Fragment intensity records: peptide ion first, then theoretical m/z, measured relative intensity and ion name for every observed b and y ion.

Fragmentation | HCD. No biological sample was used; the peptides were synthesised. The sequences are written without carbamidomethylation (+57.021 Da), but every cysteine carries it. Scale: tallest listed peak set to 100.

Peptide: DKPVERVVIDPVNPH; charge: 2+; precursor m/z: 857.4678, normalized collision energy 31
picco 156.0768 int. 45 y1, picco 244.1292 int. 2 b2, picco 253.1295 int. 100 y2, picco 367.1725 int. 17 y3, picco 466.2408 int. 2 y4
picco 563.2936 int. 50 y5, picco 576.3246 int. 6 b10 2+, picco 624.8510 int. 2 b11 2+, picco 674.3852 int. 3 b12 2+, picco 678.3206 int. 5 y6
picco 731.4066 int. 7 b13 2+, picco 735.9068 int. 8 y13 2+, picco 779.9330 int. 2 b14 2+, picco 799.9543 int. 10 y14 2+, picco 923.5309 int. 4 b8
picco 1036.6150 int. 16 b9, picco 1151.6418 int. 60 b10, picco 1347.7631 int. 14 b12, picco 1461.8060 int. 32 b13

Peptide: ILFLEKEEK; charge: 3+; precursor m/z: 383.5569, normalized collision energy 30
picco 147.1128 int. 20 y1, picco 227.1754 int. 15 b2, picco 276.1554 int. 19 y2, picco 374.2438 int. 5 b3, picco 388.2134 int. 23 y6 2+
picco 405.1980 int. 22 y3, picco 461.7477 int. 56 y7 2+, picco 518.2897 int. 29 y8 2+, picco 533.2930 int. 37 y4, picco 616.3705 int. 10 b5
picco 662.3356 int. 75 y5, picco 775.4196 int. 100 y6, picco 922.4880 int. 26 y7

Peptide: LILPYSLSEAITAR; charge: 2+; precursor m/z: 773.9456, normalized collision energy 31
picco 175.1190 int. 3 y1, picco 227.1754 int. 55 b2, picco 246.1561 int. 1 y2, picco 340.2595 int. 5 b3, picco 347.2037 int. 5 y3
picco 374.2034 int. 2 y7 2+, picco 437.3122 int. 1 b4, picco 460.2878 int. 3 y4, picco 531.3250 int. 8 y5, picco 555.7931 int. 1 y10 2+
picco 604.3195 int. 41 y11 2+, picco 660.3675 int. 7 y6, picco 660.8615 int. 17 y12 2+, picco 687.4076 int. 1 b6, picco 747.3995 int. 27 y7
picco 860.4836 int. 15 y8, picco 947.5156 int. 43 y9, picco 1110.5790 int. 23 y10, picco 1207.6317 int. 100 y11, picco 1320.7158 int. 14 y12
picco 1433.7998 int. 1 y13

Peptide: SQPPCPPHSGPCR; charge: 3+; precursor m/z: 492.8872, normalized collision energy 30
picco 175.1190 int. 3 y1, picco 216.0979 int. 22 b2, picco 357.1610 int. 3 y6 2+, picco 405.6874 int. 3 y7 2+, picco 410.2034 int. 2 b4
picco 432.2024 int. 1 y3, picco 454.2138 int. 27 y8 2+, picco 489.2238 int. 4 y4, picco 534.2291 int. 11 y9 2+, picco 576.2559 int. 11 y5
picco 582.7555 int. 22 y10 2+, picco 631.2819 int. 100 y11 2+, picco 713.3148 int. 2 y6, picco 810.3676 int. 6 y7, picco 907.4203 int. 24 y8
picco 1067.4509 int. 4 y9, picco 1164.5037 int. 2 y10

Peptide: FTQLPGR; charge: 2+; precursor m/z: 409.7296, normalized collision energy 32
picco 175.1190 int. 67 y1, picco 232.1404 int. 6 y2, picco 249.1234 int. 19 b2, picco 329.1932 int. 100 y3, picco 377.1819 int. 5 b3
picco 442.2773 int. 56 y4, picco 490.2660 int. 4 b4, picco 570.3358 int. 89 y5, picco 671.3835 int. 37 y6

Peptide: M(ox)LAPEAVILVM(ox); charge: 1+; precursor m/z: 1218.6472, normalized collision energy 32
picco 166.0532 int. 21 y1, picco 261.1267 int. 89 b2, picco 265.1216 int. 32 y2, picco 332.1638 int. 100 b3, picco 378.2057 int. 11 y3
picco 491.2898 int. 13 y4, picco 558.2592 int. 16 b5, picco 590.3582 int. 1 y5, picco 629.2963 int. 44 b6, picco 661.3953 int. 1 y6
picco 728.3647 int. 74 b7, picco 841.4488 int. 35 b8, picco 887.4907 int. 9 y8, picco 954.5328 int. 11 b9, picco 1053.6013 int. 1 b10

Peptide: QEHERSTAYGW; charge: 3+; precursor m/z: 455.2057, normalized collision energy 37
picco 205.0972 int. 100 y1, picco 258.1085 int. 6 b2, picco 262.1186 int. 51 y2, picco 384.1752 int. 4 b6 2+, picco 395.1674 int. 15 b3
picco 420.7036 int. 4 y7 2+, picco 434.6990 int. 12 b7 2+, picco 470.2176 int. 13 b8 2+, picco 680.3110 int. 8 b5, picco 767.3431 int. 6 b6
picco 840.3999 int. 6 y7, picco 868.3907 int. 16 b7, picco 939.4279 int. 34 b8

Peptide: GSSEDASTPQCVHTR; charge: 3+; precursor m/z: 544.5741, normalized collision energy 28
picco 145.0608 int. 20 b2, picco 276.1666 int. 8 y2, picco 361.1354 int. 8 b4, picco 413.2256 int. 11 y3, picco 449.2216 int. 100 y7 2+
picco 499.7455 int. 21 y8 2+, picco 543.2615 int. 54 y9 2+, picco 578.7800 int. 30 y10 2+, picco 636.2935 int. 72 y11 2+, picco 672.3246 int. 15 y5
picco 700.8148 int. 31 y12 2+, picco 744.3308 int. 30 y13 2+, picco 897.4360 int. 49 y7

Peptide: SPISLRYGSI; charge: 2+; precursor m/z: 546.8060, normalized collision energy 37
picco 132.1019 int. 6 y1, picco 185.0921 int. 22 b2, picco 219.1339 int. 4 y2, picco 276.1554 int. 1 y3, picco 298.1761 int. 4 b3
picco 385.2082 int. 2 b4, picco 439.2187 int. 1 y4, picco 503.2900 int. 2 y9 2+, picco 595.3198 int. 10 y5, picco 654.3933 int. 2 b6
picco 708.4039 int. 14 y6, picco 795.4359 int. 100 y7, picco 817.4567 int. 1 b7, picco 874.4781 int. 2 b8, picco 908.5200 int. 45 y8
picco 961.5101 int. 1 b9, picco 1005.5728 int. 3 y9

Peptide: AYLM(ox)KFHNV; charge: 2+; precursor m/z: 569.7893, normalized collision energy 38
picco 118.0863 int. 5 y1, picco 232.1292 int. 23 y2, picco 235.1077 int. 100 b2, picco 348.1918 int. 21 b3, picco 369.1881 int. 89 y3
picco 396.1971 int. 9 y6 2+, picco 452.7391 int. 10 y7 2+, picco 495.2272 int. 3 b4, picco 511.2498 int. 4 b8 2+, picco 516.2565 int. 28 y4
picco 534.2708 int. 3 y8 2+, picco 644.3515 int. 35 y5, picco 770.3906 int. 8 b6, picco 791.3868 int. 27 y6, picco 904.4709 int. 15 y7

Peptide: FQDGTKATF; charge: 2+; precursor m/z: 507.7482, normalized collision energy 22
picco 166.0863 int. 29 y1, picco 267.1339 int. 10 y2, picco 276.1343 int. 53 b2, picco 391.1612 int. 8 b3, picco 425.2087 int. 22 b8 2+
picco 434.2140 int. 16 y8 2+, picco 624.3351 int. 18 y6, picco 739.3621 int. 100 y7, picco 748.3624 int. 8 b7, picco 849.4101 int. 24 b8

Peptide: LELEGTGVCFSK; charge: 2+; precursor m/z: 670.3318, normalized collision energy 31
picco 147.1128 int. 8 y1, picco 234.1448 int. 8 y2, picco 243.1339 int. 100 b2, picco 356.2180 int. 14 b3, picco 381.2133 int. 7 y3
picco 541.2439 int. 19 y4, picco 549.2684 int. 4 y10 2+, picco 640.3123 int. 3 y5, picco 643.3297 int. 1 b6, picco 697.3338 int. 15 y6
picco 798.3815 int. 11 y7, picco 855.4029 int. 56 y8, picco 984.4455 int. 33 y9, picco 1097.5295 int. 35 y10, picco 1226.5721 int. 5 y11

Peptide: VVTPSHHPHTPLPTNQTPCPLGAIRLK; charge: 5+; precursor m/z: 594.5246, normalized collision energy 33
picco 147.1128 int. 5 y1, picco 199.1441 int. 54 b2, picco 260.1969 int. 2 y2, picco 300.1918 int. 17 b3, picco 300.7132 int. 2 y5 2+
picco 329.2239 int. 5 y6 2+, picco 375.5585 int. 17 y10 3+, picco 385.7660 int. 2 y7 2+, picco 409.2410 int. 2 y11 3+, picco 416.2980 int. 6 y3
picco 434.2924 int. 33 y8 2+, picco 435.2350 int. 2 b12 3+, picco 496.7567 int. 4 b9 2+, picco 501.2685 int. 1 b14 3+, picco 514.3077 int. 23 y9 2+
picco 529.3820 int. 8 y4, picco 539.2828 int. 12 b15 3+, picco 547.2805 int. 9 b10 2+, picco 555.9750 int. 2 y15 3+, picco 562.8340 int. 89 y10 2+
picco 581.9691 int. 2 b16 3+, picco 595.8069 int. 2 b11 2+, picco 600.4191 int. 9 y5, picco 613.3579 int. 25 y11 2+, picco 621.3355 int. 3 b6
picco 652.3489 int. 66 b12 2+, picco 657.4406 int. 68 y6, picco 677.3872 int. 3 y12 2+, picco 701.3461 int. 2 b19 3+, picco 734.4086 int. 8 y13 2+
picco 751.3992 int. 9 b14 2+, picco 758.3944 int. 8 b7, picco 770.5247 int. 14 y7, picco 784.9325 int. 3 y14 2+, picco 808.4206 int. 10 b15 2+
picco 833.4589 int. 3 y15 2+, picco 855.4471 int. 2 b8, picco 867.5775 int. 100 y8, picco 872.4499 int. 7 b16 2+, picco 992.5061 int. 2 b9
picco 1027.6082 int. 8 y9, picco 1093.5537 int. 3 b10, picco 1124.6609 int. 21 y10, picco 1225.7085 int. 2 y11, picco 1303.6906 int. 4 b12